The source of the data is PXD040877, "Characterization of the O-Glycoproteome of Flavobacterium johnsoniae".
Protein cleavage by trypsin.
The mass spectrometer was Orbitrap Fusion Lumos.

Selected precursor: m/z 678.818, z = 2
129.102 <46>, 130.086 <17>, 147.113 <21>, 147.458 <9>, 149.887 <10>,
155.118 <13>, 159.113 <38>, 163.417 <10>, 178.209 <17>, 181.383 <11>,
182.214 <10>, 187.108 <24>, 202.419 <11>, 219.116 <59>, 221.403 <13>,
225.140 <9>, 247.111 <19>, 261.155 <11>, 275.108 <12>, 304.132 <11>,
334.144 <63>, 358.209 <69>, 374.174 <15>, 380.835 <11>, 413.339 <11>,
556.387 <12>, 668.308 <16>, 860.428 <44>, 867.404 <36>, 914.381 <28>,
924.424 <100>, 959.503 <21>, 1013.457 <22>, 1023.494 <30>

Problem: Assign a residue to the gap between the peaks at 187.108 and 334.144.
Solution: Difference 147.036, in line with methionine (M) with oxidation (residue mass 147.035).

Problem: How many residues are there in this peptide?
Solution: Residue count: 13.

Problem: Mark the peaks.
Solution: y1 (147.11), y2 (261.16), y3 (358.21), y5 (668.31), y8 (867.40), y9 (924.42), y10 (1023.49), b2 (187.11), b3 (334.14), y1-18 (129.10), y1-17 (130.09), y9-64 (860.43), a2 (159.11), internal VM(ox)-28 (219.12), internal VM(ox) (247.11), internal M(ox)VG (304.13)

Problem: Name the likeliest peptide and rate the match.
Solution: SVM(ox)VGGAAM(ox)YPNK
Conf.: 99%

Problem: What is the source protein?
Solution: Beta-Ig-H3/fasciclin (Fjoh_2765, A5FG84), residues 25 to 37.

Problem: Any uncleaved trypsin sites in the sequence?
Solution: No missed cleavages.